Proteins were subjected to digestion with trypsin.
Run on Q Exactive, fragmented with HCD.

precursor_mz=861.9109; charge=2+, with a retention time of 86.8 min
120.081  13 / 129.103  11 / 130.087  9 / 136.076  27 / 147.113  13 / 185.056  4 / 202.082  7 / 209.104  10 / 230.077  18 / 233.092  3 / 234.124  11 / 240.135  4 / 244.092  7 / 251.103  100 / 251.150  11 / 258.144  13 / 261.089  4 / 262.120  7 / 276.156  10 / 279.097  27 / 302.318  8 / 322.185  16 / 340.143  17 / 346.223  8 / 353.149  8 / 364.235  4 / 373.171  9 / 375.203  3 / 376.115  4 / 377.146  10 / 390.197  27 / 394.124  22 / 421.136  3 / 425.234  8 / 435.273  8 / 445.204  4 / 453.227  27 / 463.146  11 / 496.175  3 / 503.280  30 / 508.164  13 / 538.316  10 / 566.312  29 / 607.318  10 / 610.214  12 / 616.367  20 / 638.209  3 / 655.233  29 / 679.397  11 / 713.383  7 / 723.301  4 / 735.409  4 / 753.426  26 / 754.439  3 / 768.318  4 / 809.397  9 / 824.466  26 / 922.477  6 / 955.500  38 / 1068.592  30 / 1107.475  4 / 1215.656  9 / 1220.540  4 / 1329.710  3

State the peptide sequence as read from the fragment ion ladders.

The precursor m/z of 861.9109 at charge 2+ translates to a neutral mass of 1721.807 Da.

Series: y; read from: C-terminus; start: water plus a proton (19.018):
y1 147.113: +128.095 = K
y2 276.156: +129.043 = E
y3 390.197: +114.041 = N
y4 503.280: +113.083 = L/I
y5 616.367: +113.087 = L/I
y6 753.426: +137.059 = H
y7 824.466: +71.040 = A
y8 955.500: +131.034 = M
y9 1068.592: +113.092 = L/I
y10 1215.656: +147.064 = F
y11 1329.710: +114.054 = N
Going from the last y ion to the whole peptide (MH+): 393.10 = a stretch of undetermined residues

Reading from the N-terminal end, the b series starts at a proton (1.007):
b2 279.097: +278.090 = a gap consistent with D + Y, or F + M, or M + M(+15.99)
b3 394.124: +115.027 = D
b4 508.164: +114.040 = N
b5 655.233: +147.069 = F
b6 768.318: +113.085 = L/I
b(n) 1220.540: +452.222 = a stretch of undetermined residues

Result: [gap 278.090]DNFLMAHLLNEK, incomplete where a mass is shown. I and L are not distinguished.

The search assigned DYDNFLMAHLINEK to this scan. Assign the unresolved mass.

DY weighs 278.090, for the gap of 278.090.
Total: 1721.808 Da calculated, 1721.807 Da from the precursor.

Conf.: very strong
Ion assignments: 147.113 y1 | 276.156 y2 | 390.197 y3 | 503.280 y4 | 616.367 y5 | 753.426 y6 | 824.466 y7 | 955.500 y8 | 1068.592 y9 | 1215.656 y10 | 1329.710 y11 | 279.097 b2 | 394.124 b3 | 508.164 b4 | 655.233 b5 | 768.318 b6 | 1220.540 b10 | 129.103 y1-H2O | 130.087 y1-NH3 | 258.144 y2-H2O | 373.171 y3-NH3 | 735.409 y6-H2O | 261.089 b2-H2O | 376.115 b3-H2O | 638.209 b5-NH3 | 251.103 a2 | 202.082 internal-DN-CO | 209.104 internal-AH | 230.077 internal-DN | 234.124 internal-NF-CO | 244.092 internal-NE | 251.150 internal-HL | 262.120 internal-NF | 322.185 internal-AHL | 340.143 internal-MAH | 364.235 internal-HLI | 375.203 internal-NFL | 377.146 internal-DNF | 435.273 internal-AHLI | 453.227 internal-LMAH | 120.081 F immonium | 136.076 Y immonium